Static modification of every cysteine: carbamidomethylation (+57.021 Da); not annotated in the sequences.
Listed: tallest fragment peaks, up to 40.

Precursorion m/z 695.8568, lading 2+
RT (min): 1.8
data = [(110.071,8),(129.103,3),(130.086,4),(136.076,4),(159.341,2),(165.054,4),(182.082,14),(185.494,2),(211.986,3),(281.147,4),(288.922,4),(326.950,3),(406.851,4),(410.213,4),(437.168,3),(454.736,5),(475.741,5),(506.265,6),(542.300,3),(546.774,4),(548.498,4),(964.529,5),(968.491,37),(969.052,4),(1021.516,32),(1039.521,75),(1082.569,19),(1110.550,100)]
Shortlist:
#1 TTSHGRVGATAAVY	0.90
Modified residues: none | Calculated monoisotopic mass: 1389.7001 Da | Intensity explained: 86% | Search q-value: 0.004 | Observed mass: 1389.699 Da | Order taken from the database: T1-H4, G5-T10
Fragment assignments:
H immonium	110.071
Y immonium	136.076
y1	182.082
y2	281.147
b10-H2O++	475.741
y5-H2O	506.265
b12-H2O++	546.774
y10	964.529
b10	968.491
b11-H2O	1021.516
b11	1039.521
a12	1082.569
b12	1110.550

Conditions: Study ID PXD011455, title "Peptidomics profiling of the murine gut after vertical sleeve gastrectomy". Sample organism: Mus musculus. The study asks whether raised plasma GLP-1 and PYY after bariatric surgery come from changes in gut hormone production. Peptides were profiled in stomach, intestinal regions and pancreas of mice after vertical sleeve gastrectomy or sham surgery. The spectra come from peptides that were not subjected to protease digestion. Instrument for these spectra: Q Exactive.